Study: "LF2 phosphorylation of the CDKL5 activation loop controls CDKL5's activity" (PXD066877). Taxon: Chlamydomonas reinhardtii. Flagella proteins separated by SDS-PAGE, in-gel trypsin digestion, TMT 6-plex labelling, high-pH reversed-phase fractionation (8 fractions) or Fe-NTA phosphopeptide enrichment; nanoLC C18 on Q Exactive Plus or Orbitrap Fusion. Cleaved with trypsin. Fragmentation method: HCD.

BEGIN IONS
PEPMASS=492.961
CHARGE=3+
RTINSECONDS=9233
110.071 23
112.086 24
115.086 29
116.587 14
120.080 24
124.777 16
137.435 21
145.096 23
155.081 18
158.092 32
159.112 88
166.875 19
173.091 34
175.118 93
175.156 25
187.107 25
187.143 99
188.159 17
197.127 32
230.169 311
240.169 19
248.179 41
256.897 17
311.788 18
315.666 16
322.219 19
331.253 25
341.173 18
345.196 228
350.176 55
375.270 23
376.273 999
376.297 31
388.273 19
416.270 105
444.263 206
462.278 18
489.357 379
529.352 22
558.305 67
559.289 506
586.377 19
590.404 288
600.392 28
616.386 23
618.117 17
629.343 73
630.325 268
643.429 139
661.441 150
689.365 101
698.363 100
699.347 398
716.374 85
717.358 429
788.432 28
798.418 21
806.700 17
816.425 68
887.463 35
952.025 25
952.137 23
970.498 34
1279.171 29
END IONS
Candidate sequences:
1) [TMT6plex]-DVN[Deamidated]ASVATIK[TMT6plex] (very high, 99%)
Chemical formula: C59[13C]8H115N13[15N]2O21; Backbone bonds with an ion: 9 of 9; Order not fixed by the main ion series: none
Fragment ions: 376.273 y1, 489.357 y2, 590.404 y3, 661.441 y4, 345.196 b1, 444.263 b2, 559.289 b3, 630.325 b4, 717.358 b5, 816.425 b6, 887.463 b7, 643.429 y4-H2O, 322.219 y4-H2O++, 699.347 b5-H2O, 798.418 b6-H2O, 970.498 b8-H2O, 416.270 a2, 689.365 a5, 788.432 a6, 145.096 internal AT-CO, 155.081 internal AT-H2O, 159.112 internal SV-CO, 173.091 internal AT, 187.107 internal SV, 230.169 whole tag